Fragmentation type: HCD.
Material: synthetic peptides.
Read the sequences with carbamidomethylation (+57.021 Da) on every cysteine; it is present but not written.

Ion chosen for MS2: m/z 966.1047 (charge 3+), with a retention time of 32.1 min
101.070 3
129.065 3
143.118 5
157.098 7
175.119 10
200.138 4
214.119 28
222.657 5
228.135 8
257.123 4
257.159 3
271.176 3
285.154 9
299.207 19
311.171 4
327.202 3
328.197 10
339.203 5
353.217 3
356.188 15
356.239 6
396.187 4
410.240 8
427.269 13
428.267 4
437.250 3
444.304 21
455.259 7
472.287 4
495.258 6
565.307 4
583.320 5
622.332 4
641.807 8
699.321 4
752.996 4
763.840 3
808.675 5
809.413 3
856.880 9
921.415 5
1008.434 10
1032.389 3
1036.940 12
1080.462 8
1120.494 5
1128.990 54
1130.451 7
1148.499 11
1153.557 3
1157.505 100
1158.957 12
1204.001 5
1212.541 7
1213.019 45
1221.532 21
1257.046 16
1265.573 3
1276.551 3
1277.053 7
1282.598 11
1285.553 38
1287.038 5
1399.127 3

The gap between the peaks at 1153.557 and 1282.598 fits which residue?
Gap of 129.041 observed, consistent with residue mass 129.043 for glutamate (E).

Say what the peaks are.
175.119	y1 +R
444.304	y3 +IR
222.657	y3²⁺
809.413	y6 +YSD
1153.557	y9 +QSE
1282.598	y10 +E
641.807	y10²⁺
699.321	y11²⁺ +D
763.840	y12²⁺ +E
856.880	y13²⁺ +W
921.415	y14²⁺ +E
1008.434	y16²⁺ +SS
1036.940	y17²⁺ +G
1080.462	y18²⁺ +S
1128.990	y19²⁺ +P
1157.505	y20²⁺ +G
1221.532	y21²⁺ +Q
1257.046	y22²⁺ +A
1285.553	y23²⁺ +G
1399.127	y26²⁺ +GGL
157.098	b2 +VG
214.119	b3 +G
327.202	b4 +L
455.259	b6 +GA
583.320	b7 +Q
1265.573	y10-NH3
1120.494	y19-NH3²⁺
1148.499	y20-H2O²⁺
1212.541	y21-H2O²⁺
1213.019	y21-NH3²⁺
1276.551	y23-H2O²⁺
1277.053	y23-NH3²⁺
437.250	b6-H2O
565.307	b7-H2O
622.332	b8-H2O
299.207	a4
427.269	a6
129.065	internal GA
228.135	internal GGL
257.123	internal GAQ
285.154	internal GGLG
101.070	imm. Q

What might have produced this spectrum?
VGGLGAQGPSGSSEWEDEQSEYSDIRR
Match confidence: near certain, 99%

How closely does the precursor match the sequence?
m/z (calc) = 966.1042; error = +0.5 ppm.